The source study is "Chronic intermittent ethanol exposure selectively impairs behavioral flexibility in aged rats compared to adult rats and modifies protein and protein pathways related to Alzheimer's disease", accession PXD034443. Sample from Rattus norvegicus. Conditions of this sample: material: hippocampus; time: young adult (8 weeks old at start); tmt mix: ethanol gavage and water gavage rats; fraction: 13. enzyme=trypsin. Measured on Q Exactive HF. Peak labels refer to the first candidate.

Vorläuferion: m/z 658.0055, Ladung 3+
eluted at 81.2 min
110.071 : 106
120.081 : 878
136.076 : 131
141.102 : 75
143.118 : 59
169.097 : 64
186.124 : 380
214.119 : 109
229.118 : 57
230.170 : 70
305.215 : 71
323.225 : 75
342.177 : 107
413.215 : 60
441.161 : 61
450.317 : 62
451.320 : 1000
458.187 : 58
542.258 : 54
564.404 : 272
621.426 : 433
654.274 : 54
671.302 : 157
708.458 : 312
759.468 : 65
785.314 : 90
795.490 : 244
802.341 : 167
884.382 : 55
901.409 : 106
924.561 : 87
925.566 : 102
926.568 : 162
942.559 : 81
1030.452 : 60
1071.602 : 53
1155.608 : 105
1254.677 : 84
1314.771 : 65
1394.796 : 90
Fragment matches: 120.081 imm F, 186.124 a2, 214.119 b2, 229.118 internal VE, 305.215 intact tag, 342.177 b3, 413.215 b4, 451.320 y1, 458.187 internal QAEE, 542.258 b5, 564.404 y2, 621.426 y3, 654.274 b6-NH3, 671.302 b6, 708.458 y4, 785.314 b7-NH3, 795.490 y5, 802.341 b7, 884.382 b8-NH3, 901.409 b8, 942.559 y6, 1030.452 b9, 1071.602 y7
What it could be:
- NVQAEEMVEFSSGLK(tmtpro) (confidence 0.99)
Elemental formula: C79[13C]7H139N19[15N]2O29S
Explained intensity: 77%
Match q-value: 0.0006